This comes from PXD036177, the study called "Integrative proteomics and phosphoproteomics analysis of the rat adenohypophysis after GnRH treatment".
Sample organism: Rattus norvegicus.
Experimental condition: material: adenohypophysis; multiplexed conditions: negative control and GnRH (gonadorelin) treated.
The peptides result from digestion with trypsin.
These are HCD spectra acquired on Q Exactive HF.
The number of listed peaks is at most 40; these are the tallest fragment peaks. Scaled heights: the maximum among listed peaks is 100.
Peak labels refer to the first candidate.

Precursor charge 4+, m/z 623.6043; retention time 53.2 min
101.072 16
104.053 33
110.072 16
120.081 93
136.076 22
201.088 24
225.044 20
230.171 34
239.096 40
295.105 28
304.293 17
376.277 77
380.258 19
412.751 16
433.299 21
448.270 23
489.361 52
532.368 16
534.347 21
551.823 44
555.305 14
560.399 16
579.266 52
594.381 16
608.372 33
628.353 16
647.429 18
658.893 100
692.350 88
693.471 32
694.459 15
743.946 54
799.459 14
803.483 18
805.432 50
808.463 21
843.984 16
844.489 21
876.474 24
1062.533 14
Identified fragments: y2+ +K[TMT6plex]R at 532.37; y4++ +IN at 380.26; y7++ +VED at 551.82; y8++ +I at 608.37; y9++ +T at 658.89; y11++ +GI at 743.95; y12++ +E at 808.46; y13++ +A at 843.98; b3+ +[TMT6plex]-M[Oxidation]SD at 579.27; b4+ +I at 692.35; b5+ +L at 805.43; b6+ +A at 876.47; b8+ +EG at 1062.53; y12-H2O++ at 799.46; b4-CH4SO+ at 628.35; AE internal at 201.09; imm M at 104.05; cleaved tag at 230.17; y13++ 13C at 844.49
Sequences that fit:
1) [TMT6plex]-M[Oxidation]SDILAEGITIVEDINK[TMT6plex]R (99%)
Chemical formula: C102[13C]8H189N25[15N]2O35S
Calculated monoisotopic mass: 2490.3769 Da
Precursor mass error: +4.5 ppm
Explained intensity: 53%
Species: Rattus norvegicus